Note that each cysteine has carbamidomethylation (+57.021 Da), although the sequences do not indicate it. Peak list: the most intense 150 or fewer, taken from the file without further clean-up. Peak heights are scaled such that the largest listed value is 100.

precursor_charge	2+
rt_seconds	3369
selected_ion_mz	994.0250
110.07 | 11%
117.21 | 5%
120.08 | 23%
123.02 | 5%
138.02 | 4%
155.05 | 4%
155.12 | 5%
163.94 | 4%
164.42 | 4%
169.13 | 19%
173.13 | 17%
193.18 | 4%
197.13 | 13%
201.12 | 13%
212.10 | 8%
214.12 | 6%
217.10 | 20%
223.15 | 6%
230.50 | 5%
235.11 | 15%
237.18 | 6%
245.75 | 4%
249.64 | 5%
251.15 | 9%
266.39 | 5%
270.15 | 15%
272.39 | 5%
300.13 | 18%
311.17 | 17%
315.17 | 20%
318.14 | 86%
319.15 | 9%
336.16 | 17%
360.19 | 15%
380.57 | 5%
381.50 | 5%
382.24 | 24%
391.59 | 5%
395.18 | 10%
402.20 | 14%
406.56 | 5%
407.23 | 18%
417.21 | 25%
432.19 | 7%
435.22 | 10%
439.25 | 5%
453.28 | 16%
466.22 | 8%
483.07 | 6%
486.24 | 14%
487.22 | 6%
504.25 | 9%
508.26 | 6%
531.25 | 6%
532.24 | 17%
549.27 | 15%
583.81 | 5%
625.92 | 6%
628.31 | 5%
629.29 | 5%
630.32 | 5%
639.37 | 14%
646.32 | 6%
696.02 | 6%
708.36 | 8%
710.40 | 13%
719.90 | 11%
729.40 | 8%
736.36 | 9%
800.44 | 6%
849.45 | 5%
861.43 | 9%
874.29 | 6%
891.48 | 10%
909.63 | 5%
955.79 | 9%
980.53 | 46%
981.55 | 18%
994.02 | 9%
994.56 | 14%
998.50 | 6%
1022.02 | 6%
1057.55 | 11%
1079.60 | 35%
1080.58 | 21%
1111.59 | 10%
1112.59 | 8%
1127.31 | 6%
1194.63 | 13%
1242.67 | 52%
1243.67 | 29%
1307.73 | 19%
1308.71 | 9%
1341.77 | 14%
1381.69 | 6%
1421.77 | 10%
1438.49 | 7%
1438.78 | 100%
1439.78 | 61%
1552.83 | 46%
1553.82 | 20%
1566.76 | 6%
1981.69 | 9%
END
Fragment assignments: 382.24 y3 +HIL, 453.28 y4 +A, 639.37 y5 +W, 710.40 y6 +A, 980.53 y9 +GNV, 1079.60 y10 +V, 1242.67 y11 +Y, 1438.78 y13 +PV, 719.90 y13²⁺, 1552.83 y14 +N, 235.11 b2 +FS, 336.16 b3 +T, 435.22 b4 +V, 549.27 b5 +N, 646.32 b6 +P, 1421.77 y13-NH3, 217.10 b2-H2O, 318.14 b3-H2O, 417.21 b4-H2O, 531.25 b5-H2O, 532.24 b5-NH3, 628.31 b6-H2O, 629.29 b6-NH3, 407.23 a4, 994.02 precursor²⁺, 169.13 int PV-CO, 173.13 int TV-CO, 197.13 int PV, 201.12 int TV, 212.10 int NP, 214.12 int VN, 223.15 int HI-CO, 251.15 int HI, 311.17 int VNP, 315.17 int TVN, 360.19 int PVY, 395.18 int WAH, 402.20 int STVN, 466.22 int AWAH, 630.32 int PVYVGN, 110.07 immonium H, 120.08 immonium F, 319.15 b3-H2O isotope, 1243.67 y11 isotope, 1439.78 y13 isotope
Candidates:
#1 FSTVNPVYVGNVAWAHIL: very strong
Modifications: none; Theoretical neutral mass: 1986.0363 Da; Backbone bonds with an ion: 12 of 17; Order not fixed by the main ion series: F1-S2, G10-V12, H16-L18

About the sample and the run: The sample analysed here came from Homo sapiens. Peptides were fragmented with HCD.